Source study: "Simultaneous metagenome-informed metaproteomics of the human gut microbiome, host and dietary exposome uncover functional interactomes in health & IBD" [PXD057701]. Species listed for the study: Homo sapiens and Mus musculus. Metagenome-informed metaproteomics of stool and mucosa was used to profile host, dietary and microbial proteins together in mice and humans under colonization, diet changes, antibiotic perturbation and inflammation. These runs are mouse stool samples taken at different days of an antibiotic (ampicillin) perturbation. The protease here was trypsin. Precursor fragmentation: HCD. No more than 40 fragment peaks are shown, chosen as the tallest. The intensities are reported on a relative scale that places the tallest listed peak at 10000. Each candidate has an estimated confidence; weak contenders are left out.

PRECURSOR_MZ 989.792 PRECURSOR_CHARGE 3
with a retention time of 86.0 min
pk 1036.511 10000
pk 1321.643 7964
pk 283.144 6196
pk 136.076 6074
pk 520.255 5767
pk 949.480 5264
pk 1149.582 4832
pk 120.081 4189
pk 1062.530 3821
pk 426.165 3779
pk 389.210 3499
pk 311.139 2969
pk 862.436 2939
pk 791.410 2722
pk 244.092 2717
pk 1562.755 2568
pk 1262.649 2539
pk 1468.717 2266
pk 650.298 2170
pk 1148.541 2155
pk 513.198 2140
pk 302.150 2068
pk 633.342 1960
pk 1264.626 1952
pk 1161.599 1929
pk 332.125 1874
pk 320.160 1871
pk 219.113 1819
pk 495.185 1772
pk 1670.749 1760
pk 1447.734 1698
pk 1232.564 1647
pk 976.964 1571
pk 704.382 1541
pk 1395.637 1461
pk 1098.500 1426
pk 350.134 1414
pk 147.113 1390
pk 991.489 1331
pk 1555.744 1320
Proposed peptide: DQSNQVTGWLDGSAIYGSSHSWSDTLR (confidence 0.60)
Ion assignments:
pk 1036.511 10000 (?)
pk 1321.643 7964 (?)
pk 283.144 6196 (?)
pk 136.076 6074 (immonium Y)
pk 520.255 5767 (?)
pk 949.480 5264 (?)
pk 1149.582 4832 (?)
pk 120.081 4189 (?)
pk 1062.530 3821 (?)
pk 426.165 3779 (?)
pk 389.210 3499 (?)
pk 311.139 2969 (?)
pk 862.436 2939 (?)
pk 791.410 2722 (?)
pk 244.092 2717 (b2)
pk 1562.755 2568 (y14-NH3)
pk 1262.649 2539 (?)
pk 1468.717 2266 (?)
pk 650.298 2170 (?)
pk 1148.541 2155 (y21++)
pk 513.198 2140 (?)
pk 302.150 2068 (?)
pk 633.342 1960 (?)
pk 1264.626 1952 (?)
pk 1161.599 1929 (?)
pk 332.125 1874 (?)
pk 320.160 1871 (?)
pk 219.113 1819 (?)
pk 495.185 1772 (?)
pk 1670.749 1760 (?)
pk 1447.734 1698 (?)
pk 1232.564 1647 (y11)
pk 976.964 1571 (?)
pk 704.382 1541 (?)
pk 1395.637 1461 (y12)
pk 1098.500 1426 (?)
pk 350.134 1414 (?)
pk 147.113 1390 (?)
pk 991.489 1331 (?)
pk 1555.744 1320 (?)